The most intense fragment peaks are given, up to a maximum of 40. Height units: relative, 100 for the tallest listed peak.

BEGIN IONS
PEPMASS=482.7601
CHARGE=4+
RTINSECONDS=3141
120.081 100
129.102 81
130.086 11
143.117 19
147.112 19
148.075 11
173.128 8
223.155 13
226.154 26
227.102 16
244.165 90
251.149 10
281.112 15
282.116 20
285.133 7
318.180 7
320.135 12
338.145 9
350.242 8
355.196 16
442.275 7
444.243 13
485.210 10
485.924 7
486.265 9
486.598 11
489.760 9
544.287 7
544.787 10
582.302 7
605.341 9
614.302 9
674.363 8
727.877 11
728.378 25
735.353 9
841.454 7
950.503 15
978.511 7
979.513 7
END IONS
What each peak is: 120.081 (imm F), 129.102 (y1-H2O), 130.086 (y1-NH3), 147.112 (y1), 148.075 (a1), 223.155 (int. IH-CO), 226.154 (y2-H2O), 227.102 (int. PE), 244.165 (y2), 251.149 (int. IH), 285.133 (int. FH), 318.180 (a3), 320.135 (int. HAE-H2O), 338.145 (int. HAE), 355.196 (y3-H2O), 444.243 (y4), 485.210 (int. FHAE), 489.760 (y8++), 544.287 (b9++), 544.787 (b9++ M+1), 614.302 (int. PEIHH), 674.363 (b11++), 727.877 (y12++), 841.454 (y7), 950.503 (b8), 978.511 (y8), 979.513 (y8 M+1)
Top candidate: [Formyl]-FGIKPEIHHIFHAEPK
Match probability: 55%
Alternatives: FGIK[Formyl]PEIHHIFHAEPK, probability 30%; something else, probability 15%
Source protein: Dolichyl-diphosphooligosaccharide--protein glycosyltransferase subunit SWP1 (SWP1, Q02795) | Protein's organism: Saccharomyces cerevisiae | Precursor neutral mass: 1927.011 Da

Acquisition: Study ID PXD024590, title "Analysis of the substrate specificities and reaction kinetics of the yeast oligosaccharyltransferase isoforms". Taxon: Saccharomyces cerevisiae. Sample conditions: strain: BY4742 derivative; material: purified oligosaccharyltransferase complex; genotype: OST3 complex only (ost6 deletion, OST3 overexpression, OST4-1D4 tag); extract: tryptic peptides, EndoH deglycosylated. The peptides come from proteins digested with trypsin. The mass spectrometer used was Q Exactive, with HCD as the fragmentation method.